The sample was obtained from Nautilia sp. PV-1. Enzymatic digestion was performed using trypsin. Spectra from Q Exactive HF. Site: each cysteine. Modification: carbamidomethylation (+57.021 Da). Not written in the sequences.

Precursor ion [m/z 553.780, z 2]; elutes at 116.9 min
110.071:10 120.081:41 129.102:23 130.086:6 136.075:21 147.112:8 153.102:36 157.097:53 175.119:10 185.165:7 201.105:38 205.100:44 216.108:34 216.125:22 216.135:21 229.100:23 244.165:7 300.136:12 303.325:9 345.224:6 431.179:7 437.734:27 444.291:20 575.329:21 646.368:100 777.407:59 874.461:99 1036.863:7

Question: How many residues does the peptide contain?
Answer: 10 residues in total.

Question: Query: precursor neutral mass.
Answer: 1105.545 Da, the result of (m/z minus 1.00728) times 2.

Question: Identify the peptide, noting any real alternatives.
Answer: TMPMAMVIGR
Reliability: firm

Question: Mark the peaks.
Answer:
175.119: y1
201.105: MP-CO internal
205.100: a2
229.100: MP internal
300.136: PMA internal
345.224: y3
431.179: MPMA internal
437.734: y8++
444.291: y4
575.329: y5
646.368: y6
777.407: y7
874.461: y8

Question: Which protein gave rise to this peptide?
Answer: glutamate synthase (NADPH) (NAMH_1569, B9L6G9, Nautilia profundicola), residues 622 to 631.

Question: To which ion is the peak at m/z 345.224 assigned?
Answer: m/z 345.224 = y3; the last 3 residues (IGR), charge 1+.

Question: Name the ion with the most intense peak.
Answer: The signal at m/z 646.368 is annotated y6: the last 6 residues (AMVIGR), charge 1+.

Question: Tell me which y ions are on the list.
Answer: y1, y3, y4, y5, y6, y7 and y8.